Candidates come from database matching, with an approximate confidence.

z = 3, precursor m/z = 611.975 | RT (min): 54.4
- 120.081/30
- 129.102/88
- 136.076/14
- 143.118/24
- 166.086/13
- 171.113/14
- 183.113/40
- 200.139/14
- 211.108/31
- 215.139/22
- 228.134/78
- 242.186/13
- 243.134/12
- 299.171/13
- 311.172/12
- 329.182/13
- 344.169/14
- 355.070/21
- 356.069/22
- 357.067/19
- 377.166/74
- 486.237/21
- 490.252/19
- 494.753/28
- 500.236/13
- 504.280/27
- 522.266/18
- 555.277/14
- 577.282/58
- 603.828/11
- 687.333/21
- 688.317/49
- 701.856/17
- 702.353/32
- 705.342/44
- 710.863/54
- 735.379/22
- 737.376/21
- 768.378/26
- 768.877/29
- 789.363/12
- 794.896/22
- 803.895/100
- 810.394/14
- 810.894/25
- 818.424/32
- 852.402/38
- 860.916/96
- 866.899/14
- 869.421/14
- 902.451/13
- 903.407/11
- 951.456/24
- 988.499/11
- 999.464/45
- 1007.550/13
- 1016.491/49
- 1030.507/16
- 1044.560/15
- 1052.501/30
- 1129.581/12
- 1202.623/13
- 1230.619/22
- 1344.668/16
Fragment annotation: [(377.166, "y3"), (490.252, "y4"), (577.282, "y5"), (705.342, "y6"), (818.424, "y7"), (710.863, "y12^2+"), (768.378, "y13^2+"), (803.895, "y14^2+"), (860.916, "y15^2+"), (228.134, "b2"), (299.171, "b3"), (869.421, "b8"), (1016.491, "b9"), (1129.581, "b10"), (1344.668, "b12"), (687.333, "y6-H2O"), (688.317, "y6-NH3"), (344.169, "y6-H2O^2+"), (701.856, "y12-H2O^2+"), (702.353, "y12-NH3^2+"), (794.896, "y14-H2O^2+"), (211.108, "b2-NH3"), (852.402, "b8-NH3"), (999.464, "b9-NH3"), (500.236, "b9-NH3^2+"), (200.139, "a2"), (988.499, "a9"), (242.186, "int LK"), (311.172, "int IQS-H2O"), (329.182, "int IQS"), (120.081, "immonium F"), (768.877, "y13^2+ isotope")]
Suggested sequence: LNADQRNGFIQSLKDD
Chance of being right: 99%
Modifications: none
Calculated monoisotopic mass: 1832.9017 Da
Share of listed intensity explained: 62%
Cleavages seen: 10 of 15
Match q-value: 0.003
Source protein: Immunoglobulin G-binding protein A (spa, P38507)
Organism: Staphylococcus aureus
Observed mass: 1832.903 Da
Residues the ladder does not order: Q5-G8, K14-D16

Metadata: Sample source (organism): Homo sapiens. Sample conditions: extract: HLA-I bound peptides (immunoprecipitation). Note that the peptides were measured with no protease digestion. Fragmentation by HCD; spectra measured on Orbitrap Fusion Lumos.